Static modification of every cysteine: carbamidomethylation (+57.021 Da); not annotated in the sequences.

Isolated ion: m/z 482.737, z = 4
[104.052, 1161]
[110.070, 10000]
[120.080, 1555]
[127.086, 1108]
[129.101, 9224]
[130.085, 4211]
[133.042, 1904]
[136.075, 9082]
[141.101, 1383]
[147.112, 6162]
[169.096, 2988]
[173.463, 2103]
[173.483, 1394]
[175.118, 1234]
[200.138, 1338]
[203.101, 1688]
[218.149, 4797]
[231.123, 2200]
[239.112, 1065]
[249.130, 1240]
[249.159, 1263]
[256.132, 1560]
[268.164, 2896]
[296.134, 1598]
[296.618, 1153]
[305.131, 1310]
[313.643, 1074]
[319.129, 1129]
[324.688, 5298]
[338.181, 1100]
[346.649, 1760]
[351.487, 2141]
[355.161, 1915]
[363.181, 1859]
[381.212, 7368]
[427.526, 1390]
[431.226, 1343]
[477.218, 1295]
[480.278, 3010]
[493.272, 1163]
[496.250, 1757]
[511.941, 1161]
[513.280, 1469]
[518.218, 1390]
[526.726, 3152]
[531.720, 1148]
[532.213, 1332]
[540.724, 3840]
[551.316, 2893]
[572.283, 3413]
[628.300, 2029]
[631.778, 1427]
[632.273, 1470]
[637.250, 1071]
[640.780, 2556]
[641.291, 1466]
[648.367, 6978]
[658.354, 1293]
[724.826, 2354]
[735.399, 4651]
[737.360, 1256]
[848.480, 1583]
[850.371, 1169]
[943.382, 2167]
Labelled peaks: y1+ (147.11) | y2+ (218.15) | y3+ (381.21) | y4+ (480.28) | y5+ (551.32) | y6+ (648.37) | y6++ (324.69) | y7+ (735.40) | y8+ (848.48) | y9++ (493.27) | b8+ (943.38) | b9++ (540.72) | b11++ (640.78) | b11+++ (427.53) | b13++ (724.83) | y1-H2O+ (129.10) | y1-NH3+ (130.09) | y2-H2O+ (200.14) | b2-NH3+ (249.13) | b4-NH3+ (477.22) | b4-NH3++ (239.11) | b5-NH3+ (637.25) | b5-NH3++ (319.13) | b9-H2O++ (531.72) | b9-NH3++ (532.21) | b11-H2O++ (631.78) | b11-NH3++ (632.27) | PA-CO internal (141.10) | PA internal (169.10) | PAV internal (268.16) | ASH internal (296.13) | SHL internal (338.18) | PAVY internal (431.23) | M immonium (104.05) | H immonium (110.07) | C(cam) immonium (133.04) | Y immonium (136.08)
Call: KHNNCMASHLSPAVYAK - secure
Modifications: only the fixed ones
Cleavages seen: 9 of 16
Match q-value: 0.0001
Precursor neutral mass: 1926.919 Da
Order not fixed by the main ion series: K1-S8

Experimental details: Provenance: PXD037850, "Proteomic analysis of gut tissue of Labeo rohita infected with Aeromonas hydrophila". Material from Labeo rohita was analysed. The sample: material: intestine tissue; treatment: vehicle (PBS injection); time: 48 hours post infection. enzyme=trypsin. MS/MS on Orbitrap Fusion, fragmentation by HCD.